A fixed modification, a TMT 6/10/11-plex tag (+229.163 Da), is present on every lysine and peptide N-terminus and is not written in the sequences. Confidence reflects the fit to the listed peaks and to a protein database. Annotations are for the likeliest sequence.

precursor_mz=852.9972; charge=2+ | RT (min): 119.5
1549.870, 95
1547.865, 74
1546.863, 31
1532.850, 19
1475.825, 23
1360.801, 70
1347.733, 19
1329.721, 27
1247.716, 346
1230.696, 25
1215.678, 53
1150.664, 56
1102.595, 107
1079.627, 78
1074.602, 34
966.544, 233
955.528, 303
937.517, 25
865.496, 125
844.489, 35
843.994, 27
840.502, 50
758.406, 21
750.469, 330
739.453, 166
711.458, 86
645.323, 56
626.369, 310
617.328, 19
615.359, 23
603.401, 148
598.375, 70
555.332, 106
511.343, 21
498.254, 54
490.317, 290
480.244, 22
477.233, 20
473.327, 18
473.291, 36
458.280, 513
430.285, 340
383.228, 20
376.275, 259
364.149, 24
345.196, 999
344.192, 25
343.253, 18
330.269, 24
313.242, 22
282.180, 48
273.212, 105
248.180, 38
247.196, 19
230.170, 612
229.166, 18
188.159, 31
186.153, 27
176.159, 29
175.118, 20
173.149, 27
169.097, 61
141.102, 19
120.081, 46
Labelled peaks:
y1: 376.275
y2: 490.317
y3: 603.401
y4: 750.469
y5: 865.496
y6: 966.544
y7: 1079.627
y8: 1150.664
y9: 1247.716
y10: 1360.801
b1: 345.196
b2: 458.280
b3: 555.332
b4: 626.369
b5: 739.453
b6: 840.502
b7: 955.528
b8: 1102.595
b9: 1215.678
b10: 1329.721
y2-17: 473.291
y9-17: 1230.696
y9-18^2: 615.359
b7-18: 937.517
a2: 430.285
a4: 598.375
a5: 711.458
a8: 1074.602
prec-18^2: 843.994
prec-17^2: 844.489
int PA-28: 141.102
int PA: 169.097
int LPA: 282.180
int TDF: 364.149
int PAIT: 383.228
int ITDF: 477.233
int PAITD: 498.254
int PAITDF: 645.323
immonium F: 120.081
tag ion: 230.170
Call: DLPAITDFINK (confidence 99%)
Mods: only the fixed ones
Chemical formula: C73[13C]8H131N15[15N]2O22
Theoretical neutral mass: 1703.9864 Da
Error: -3.8 ppm
Backbone bonds with an ion: 10 of 10
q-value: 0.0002
Protein's organism: Drosophila melanogaster

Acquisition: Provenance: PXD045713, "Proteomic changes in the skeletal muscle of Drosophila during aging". The biological material was derived from Drosophila melanogaster. The protease here was trypsin. The fragmentation method was HCD, and the measurements were made on Orbitrap Fusion.